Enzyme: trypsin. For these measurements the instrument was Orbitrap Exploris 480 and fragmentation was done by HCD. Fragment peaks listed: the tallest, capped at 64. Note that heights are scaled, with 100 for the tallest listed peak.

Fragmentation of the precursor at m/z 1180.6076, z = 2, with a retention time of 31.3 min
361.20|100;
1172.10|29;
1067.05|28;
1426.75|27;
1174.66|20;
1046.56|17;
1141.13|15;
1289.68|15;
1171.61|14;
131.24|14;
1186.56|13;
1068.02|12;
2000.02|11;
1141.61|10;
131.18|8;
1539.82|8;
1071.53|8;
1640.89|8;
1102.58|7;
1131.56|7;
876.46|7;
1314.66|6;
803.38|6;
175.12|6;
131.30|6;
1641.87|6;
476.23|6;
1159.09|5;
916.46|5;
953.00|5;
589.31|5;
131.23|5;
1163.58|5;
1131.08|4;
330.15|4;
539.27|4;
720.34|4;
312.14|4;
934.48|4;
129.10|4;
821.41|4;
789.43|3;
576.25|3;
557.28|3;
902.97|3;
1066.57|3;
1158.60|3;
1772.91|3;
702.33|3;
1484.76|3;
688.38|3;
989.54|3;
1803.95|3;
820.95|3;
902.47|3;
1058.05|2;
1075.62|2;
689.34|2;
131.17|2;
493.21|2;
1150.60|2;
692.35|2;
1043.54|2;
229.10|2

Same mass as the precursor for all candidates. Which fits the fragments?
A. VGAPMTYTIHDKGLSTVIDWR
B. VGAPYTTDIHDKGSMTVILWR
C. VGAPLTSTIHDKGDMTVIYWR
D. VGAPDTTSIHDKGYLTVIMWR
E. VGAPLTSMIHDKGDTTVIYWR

Best fit: A

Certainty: secure
Interpreted peaks: [(129.10, "a2"), (175.12, "y1"), (229.10, "internal PM"), (312.14, "internal PMT-H2O"), (330.15, "internal PMT"), (361.20, "y2"), (476.23, "y3"), (493.21, "internal PMTY"), (539.27, "b6-H2O"), (557.28, "b6"), (589.31, "y4"), (688.38, "y5"), (692.35, "a7"), (702.33, "b7-H2O"), (720.34, "b7"), (789.43, "y6"), (803.38, "b8-H2O"), (820.95, "y14^2"), (876.46, "y7"), (902.47, "y15^2"), (902.97, "y15^2 iso1"), (916.46, "b9-H2O"), (934.48, "b9"), (953.00, "y16^2"), (989.54, "y8"), (1043.54, "a10"), (1046.56, "y9"), (1058.05, "y18-H2O^2"), (1067.05, "y18^2"), (1071.53, "b10"), (1102.58, "y19^2"), (1131.08, "y20^2"), (1171.61, "parent-H2O^2"), (1172.10, "parent-NH3^2"), (1174.66, "y10"), (1186.56, "b11"), (1289.68, "y11"), (1314.66, "b12"), (1426.75, "y12"), (1484.76, "b14"), (1539.82, "y13"), (1640.89, "y14"), (1803.95, "y15"), (2000.02, "b19")]